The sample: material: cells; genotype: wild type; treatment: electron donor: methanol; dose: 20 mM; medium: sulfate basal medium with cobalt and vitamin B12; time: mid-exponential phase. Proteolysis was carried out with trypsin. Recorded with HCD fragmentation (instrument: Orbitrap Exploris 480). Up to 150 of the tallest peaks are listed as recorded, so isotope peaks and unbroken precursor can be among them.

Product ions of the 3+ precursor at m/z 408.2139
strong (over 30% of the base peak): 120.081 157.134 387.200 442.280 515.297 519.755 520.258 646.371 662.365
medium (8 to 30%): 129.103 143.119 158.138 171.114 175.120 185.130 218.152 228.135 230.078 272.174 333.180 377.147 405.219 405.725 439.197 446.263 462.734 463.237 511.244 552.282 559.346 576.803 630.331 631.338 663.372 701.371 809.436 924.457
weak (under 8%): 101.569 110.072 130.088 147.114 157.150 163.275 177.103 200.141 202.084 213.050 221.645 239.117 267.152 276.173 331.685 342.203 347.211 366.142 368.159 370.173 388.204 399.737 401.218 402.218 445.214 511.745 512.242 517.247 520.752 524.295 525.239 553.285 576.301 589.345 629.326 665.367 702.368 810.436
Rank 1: AINDFFKPDR (firm, 99%)
Formula: C56H83N15O16 | Theoretical neutral mass: 1221.6142 Da | Mass error: +4.6 ppm | Share of listed intensity explained: 59% | Protein match: UDP-glucose 6-dehydrogenase (C3Y92_12650, A0A4P6I2H5) | Measured neutral mass: 1221.620 Da | Specificity: one end was not made by the enzyme | Stretches of unproven order: P8-D9
Identified fragments:
a2: 157.134
y3: 387.200
y8++: 519.755
imm(F): 120.081
y5: 662.365
y4: 515.297
y8++ iso1: 520.258
y1: 175.120
internal ND: 230.078
b2: 185.130
y7++: 462.734
y6++: 405.219
internal NDF: 377.147
y5 iso1: 663.372
y8-NH3++: 511.244
y6: 809.436
y7++ iso1: 463.237
a2 iso1: 158.138
internal IN: 228.135
y9++ iso1: 576.803
y7: 924.457
y6 iso1: 810.436
y3 iso1: 388.204
y8-NH3++ iso1: 511.745
y9++: 576.301
internal ND-CO: 202.084
internal FK: 276.173
y5++: 331.685
y8-NH3++ iso2: 512.242
y3-NH3: 370.173
internal IN-CO: 200.141